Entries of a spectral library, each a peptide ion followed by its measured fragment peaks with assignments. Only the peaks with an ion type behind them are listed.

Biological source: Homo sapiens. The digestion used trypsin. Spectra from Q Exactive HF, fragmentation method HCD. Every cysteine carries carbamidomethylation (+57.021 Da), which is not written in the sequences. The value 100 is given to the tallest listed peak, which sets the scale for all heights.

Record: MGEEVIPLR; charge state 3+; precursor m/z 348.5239
84.05 9 imm. E-H2O
86.10 100 imm. L/I
102.06 8 imm. E
112.09 3 imm. R-NH3
158.09 6 y1-NH3
175.12 56 y1
183.15 10 internal IP-CO
193.13 34 y3++
201.12 2 internal EV-CO
211.14 5 internal IP
229.12 4 internal EV
271.18 9 y2-NH3
288.20 62 y2
367.25 3 y3-H2O
368.23 8 y3-NH3
385.26 66 y3
498.34 4 y4
726.45 2 y6
Estimated probability: 98%